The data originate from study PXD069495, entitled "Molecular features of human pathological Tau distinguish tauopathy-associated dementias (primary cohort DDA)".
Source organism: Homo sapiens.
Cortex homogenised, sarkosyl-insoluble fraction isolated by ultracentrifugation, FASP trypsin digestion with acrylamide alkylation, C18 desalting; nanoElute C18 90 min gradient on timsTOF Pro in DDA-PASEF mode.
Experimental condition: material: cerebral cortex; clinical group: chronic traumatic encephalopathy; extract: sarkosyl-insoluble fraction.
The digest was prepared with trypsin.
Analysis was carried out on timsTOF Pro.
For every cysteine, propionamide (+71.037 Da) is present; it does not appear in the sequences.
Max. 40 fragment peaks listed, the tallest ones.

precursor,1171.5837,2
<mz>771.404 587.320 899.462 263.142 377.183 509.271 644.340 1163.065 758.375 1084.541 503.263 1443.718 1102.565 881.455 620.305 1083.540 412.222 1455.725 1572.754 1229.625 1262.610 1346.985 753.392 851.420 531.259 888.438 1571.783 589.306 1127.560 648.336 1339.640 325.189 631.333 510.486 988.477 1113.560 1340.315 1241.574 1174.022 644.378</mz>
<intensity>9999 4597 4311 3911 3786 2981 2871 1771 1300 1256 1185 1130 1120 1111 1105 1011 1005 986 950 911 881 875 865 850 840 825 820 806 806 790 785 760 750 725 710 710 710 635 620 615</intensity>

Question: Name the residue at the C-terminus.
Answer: F, phenylalanine.

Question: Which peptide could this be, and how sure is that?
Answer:
  ATNPFLNETLQDVQPSPINPF, 0.99

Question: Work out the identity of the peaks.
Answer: 263.142 -> y2 | 325.189 -> int VQP | 377.183 -> y3 | 412.222 -> int VQPS | 503.263 -> a5 | 509.271 -> int PSPIN | 531.259 -> b5 | 587.320 -> y5 | 644.340 -> b6 | 753.392 -> y7-H2O | 758.375 -> b7 | 771.404 -> y7 | 881.455 -> y8-H2O | 899.462 -> y8 | 988.477 -> b9 | 1083.540 -> b10-H2O | 1084.541 -> b10-NH3 | 1113.560 -> y10 | 1163.065 -> p-NH3^2+ | 1229.625 -> b11 | 1443.718 -> b13 | 1571.783 -> b14